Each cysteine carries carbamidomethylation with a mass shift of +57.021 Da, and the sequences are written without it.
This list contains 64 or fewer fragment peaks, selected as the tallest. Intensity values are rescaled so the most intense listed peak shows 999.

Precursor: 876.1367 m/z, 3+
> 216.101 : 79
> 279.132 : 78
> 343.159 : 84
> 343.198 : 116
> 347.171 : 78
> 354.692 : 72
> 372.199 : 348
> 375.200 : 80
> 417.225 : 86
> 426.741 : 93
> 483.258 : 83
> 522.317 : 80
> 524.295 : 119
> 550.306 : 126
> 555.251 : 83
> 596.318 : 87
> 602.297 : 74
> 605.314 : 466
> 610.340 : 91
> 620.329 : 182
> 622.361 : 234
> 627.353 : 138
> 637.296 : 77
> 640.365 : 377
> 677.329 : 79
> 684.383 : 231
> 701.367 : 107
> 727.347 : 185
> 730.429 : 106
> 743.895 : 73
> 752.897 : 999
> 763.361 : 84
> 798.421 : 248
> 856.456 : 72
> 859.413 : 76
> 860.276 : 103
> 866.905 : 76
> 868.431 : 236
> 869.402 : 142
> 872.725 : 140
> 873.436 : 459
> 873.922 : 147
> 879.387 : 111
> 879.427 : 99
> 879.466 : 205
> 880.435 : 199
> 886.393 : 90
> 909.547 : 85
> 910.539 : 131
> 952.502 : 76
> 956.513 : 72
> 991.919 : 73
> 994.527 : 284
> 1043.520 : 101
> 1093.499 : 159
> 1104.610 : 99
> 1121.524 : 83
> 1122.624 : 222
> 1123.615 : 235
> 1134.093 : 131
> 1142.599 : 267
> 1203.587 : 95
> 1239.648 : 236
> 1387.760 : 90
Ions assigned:
417.23  y3
627.35  y5
684.38  y6
798.42  y7
1043.52  y10
1142.60  y11
1239.65  y12
620.33  y12(2+)
752.90  y15(2+)
343.20  b4
640.37  b7
1122.62  b12
1387.76  b15
610.34  y5-17
743.90  y15-18(2+)
1134.09  y23-17(2+)
622.36  b7-18
1104.61  b12-18
483.26  internal PVTGQ
Hits:
- ATVAPSIPVTGQPPAPVSSANGPIQNR (about even)
- ATVAPSLPVTGQPPAPVSSANGPIQNR (about even)
The sequence fits with Ile and with Leu.
Measured neutral mass: 2625.388 Da

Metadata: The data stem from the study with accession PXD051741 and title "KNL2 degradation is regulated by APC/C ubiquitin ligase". Taxonomy: Arabidopsis thaliana. Sample details: extract: IgG bead affinity purification, in-gel tryptic digest. Proteins were proteolysed with trypsin. Mass spectrometer: maXis.